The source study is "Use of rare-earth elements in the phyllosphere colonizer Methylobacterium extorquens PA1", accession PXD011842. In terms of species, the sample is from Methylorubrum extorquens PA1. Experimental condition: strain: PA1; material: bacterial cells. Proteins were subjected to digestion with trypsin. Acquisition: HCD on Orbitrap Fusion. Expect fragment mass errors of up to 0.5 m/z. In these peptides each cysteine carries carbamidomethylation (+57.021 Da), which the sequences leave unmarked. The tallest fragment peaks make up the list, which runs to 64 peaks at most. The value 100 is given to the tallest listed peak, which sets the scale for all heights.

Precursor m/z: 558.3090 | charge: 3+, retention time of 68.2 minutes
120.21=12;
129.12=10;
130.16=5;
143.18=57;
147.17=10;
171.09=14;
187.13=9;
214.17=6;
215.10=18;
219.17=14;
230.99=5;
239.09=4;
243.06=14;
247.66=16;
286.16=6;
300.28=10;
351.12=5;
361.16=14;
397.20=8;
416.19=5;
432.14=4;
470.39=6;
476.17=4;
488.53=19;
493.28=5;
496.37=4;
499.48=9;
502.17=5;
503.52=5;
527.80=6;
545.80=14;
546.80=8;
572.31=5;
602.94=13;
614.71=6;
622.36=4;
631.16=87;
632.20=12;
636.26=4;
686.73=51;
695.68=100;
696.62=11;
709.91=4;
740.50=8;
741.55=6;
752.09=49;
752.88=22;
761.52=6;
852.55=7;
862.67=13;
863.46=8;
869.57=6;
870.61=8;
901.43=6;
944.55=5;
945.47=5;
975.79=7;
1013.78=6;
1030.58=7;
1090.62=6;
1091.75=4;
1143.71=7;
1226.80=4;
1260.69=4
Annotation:
129.12	y1-H2O
143.18	a2
147.17	y1
171.09	b2
361.16	y3
397.20	b8-H2O++
470.39	b5
476.17	y4
488.53	y8++
545.80	y9++
631.16	y11++
686.73	y12-H2O++ or y12-NH3++
695.68	y12++
752.09	y13++
761.52	y6
862.67	y7
1090.62	y9
1091.75	y9 13C
1260.69	y11
Interpretation: GLIEGIDLTERDLTK (confidence 0.99)
Modified residues: none; Molecular formula: C72H125N19O26; Intensity explained: 58%; Cleavages seen: 11 of 14; Protein match: Protein GrpE (grpE, B7L041); Protein positions: 110-124; Measured neutral mass: 1671.905 Da; Order not fixed by the main ion series: G1-L2, E10-R11, L13-T14